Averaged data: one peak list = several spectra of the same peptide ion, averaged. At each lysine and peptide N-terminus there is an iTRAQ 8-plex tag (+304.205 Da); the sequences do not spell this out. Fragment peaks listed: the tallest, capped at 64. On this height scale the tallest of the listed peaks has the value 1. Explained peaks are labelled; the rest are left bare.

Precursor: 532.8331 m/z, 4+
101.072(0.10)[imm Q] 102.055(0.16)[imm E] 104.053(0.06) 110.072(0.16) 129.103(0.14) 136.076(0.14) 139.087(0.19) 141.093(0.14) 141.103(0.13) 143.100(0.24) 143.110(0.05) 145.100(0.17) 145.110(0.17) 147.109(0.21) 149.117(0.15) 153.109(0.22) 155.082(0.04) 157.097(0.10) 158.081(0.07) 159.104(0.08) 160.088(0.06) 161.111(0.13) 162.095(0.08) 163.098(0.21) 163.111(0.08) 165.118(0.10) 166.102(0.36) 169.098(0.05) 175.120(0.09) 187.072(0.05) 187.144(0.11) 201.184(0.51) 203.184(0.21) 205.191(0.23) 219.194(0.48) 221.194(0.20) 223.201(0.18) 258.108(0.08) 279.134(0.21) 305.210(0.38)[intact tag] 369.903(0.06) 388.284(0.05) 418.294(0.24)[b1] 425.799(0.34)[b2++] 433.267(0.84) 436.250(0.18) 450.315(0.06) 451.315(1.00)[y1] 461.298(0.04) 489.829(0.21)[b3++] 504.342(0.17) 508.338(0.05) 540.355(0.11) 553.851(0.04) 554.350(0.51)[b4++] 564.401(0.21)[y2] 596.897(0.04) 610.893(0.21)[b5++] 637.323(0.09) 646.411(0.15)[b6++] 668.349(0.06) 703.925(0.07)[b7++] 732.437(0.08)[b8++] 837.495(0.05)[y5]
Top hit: LKQELAN(deam)GTLK
Estimated probability: 99%
Modifications: deamidation on N7
Elemental formula: C74[13C]21H166N23[15N]3O27
Calculated mass: 2127.3031 Da
Explained intensity: 32%

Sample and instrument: The sample comes from Escherichia coli. How were the ions fragmented? By HCD.